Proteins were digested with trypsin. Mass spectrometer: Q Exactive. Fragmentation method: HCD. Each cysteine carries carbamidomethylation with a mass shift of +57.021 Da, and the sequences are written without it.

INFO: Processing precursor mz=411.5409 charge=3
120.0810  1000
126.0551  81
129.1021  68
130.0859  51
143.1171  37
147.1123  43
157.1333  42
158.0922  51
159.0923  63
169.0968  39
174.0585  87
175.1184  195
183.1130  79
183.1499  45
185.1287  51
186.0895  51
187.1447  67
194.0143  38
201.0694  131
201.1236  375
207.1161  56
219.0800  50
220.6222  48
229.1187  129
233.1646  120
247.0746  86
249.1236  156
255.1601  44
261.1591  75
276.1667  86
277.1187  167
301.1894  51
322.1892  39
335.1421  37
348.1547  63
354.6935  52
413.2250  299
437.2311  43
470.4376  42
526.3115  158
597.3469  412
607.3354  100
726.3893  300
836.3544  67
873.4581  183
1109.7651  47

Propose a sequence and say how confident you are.
MDLFEAIHTR
Conf.: 99%
Other candidates: none close

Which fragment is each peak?
175.1184 is y1; 276.1667 is y2; 413.2250 is y3; 207.1161 is y3++; 526.3115 is y4; 597.3469 is y5; 726.3893 is y6; 873.4581 is y7; 437.2311 is y7++; 247.0746 is b2; 158.0922 is y1-NH3; 354.6935 is y6-H2O++; 219.0800 is a2; 157.1333 is internal AI-CO; 185.1287 is internal AI; 201.1236 is internal DL-CO; 229.1187 is internal DL; 233.1646 is internal LF-CO; 249.1236 is internal FE-CO; 261.1591 is internal LF; 277.1187 is internal FE; 322.1892 is internal AIH; 348.1547 is internal FEA; 120.0810 is imm F

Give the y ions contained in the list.
y1, y2, y3, y4, y5, y6 and y7.

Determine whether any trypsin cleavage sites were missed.
Missed sites: 0.